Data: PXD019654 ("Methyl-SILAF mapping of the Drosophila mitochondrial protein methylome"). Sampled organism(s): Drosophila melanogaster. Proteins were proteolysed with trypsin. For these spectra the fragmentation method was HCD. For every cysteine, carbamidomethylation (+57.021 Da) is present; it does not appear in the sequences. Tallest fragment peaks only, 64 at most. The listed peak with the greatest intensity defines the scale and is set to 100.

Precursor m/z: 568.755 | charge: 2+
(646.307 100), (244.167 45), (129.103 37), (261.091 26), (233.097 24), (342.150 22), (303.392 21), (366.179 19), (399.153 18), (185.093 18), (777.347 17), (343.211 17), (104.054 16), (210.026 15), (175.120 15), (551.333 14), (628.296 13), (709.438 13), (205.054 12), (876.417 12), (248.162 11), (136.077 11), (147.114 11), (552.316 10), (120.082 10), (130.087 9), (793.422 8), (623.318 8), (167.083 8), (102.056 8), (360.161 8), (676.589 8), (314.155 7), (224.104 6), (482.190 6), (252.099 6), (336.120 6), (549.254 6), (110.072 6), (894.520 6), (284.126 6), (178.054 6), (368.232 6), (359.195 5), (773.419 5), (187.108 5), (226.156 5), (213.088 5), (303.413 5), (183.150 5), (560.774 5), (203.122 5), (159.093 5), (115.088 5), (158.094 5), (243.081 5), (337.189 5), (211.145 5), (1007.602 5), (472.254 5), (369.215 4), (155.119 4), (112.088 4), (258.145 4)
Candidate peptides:
  EMVMPGEDTK, 0.99
PTMs: none; Theoretical neutral mass: 1135.4889 Da; Intensity explained: 46%; Bonds covered: 6 of 9; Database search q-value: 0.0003; Stretches of unproven order: E1-M2, G6-D8
Labelled peaks:
102.06: a1
104.05: imm(M)
129.10: y1-H2O
130.09: y1-NH3
147.11: y1
233.10: a2
243.08: b2-H2O
248.16: y2
261.09: b2
284.13: int. PGE
342.15: b3-H2O
360.16: b3
399.15: int. PGED
549.25: y5
628.30: y6-H2O
646.31: y6
777.35: y7
876.42: y8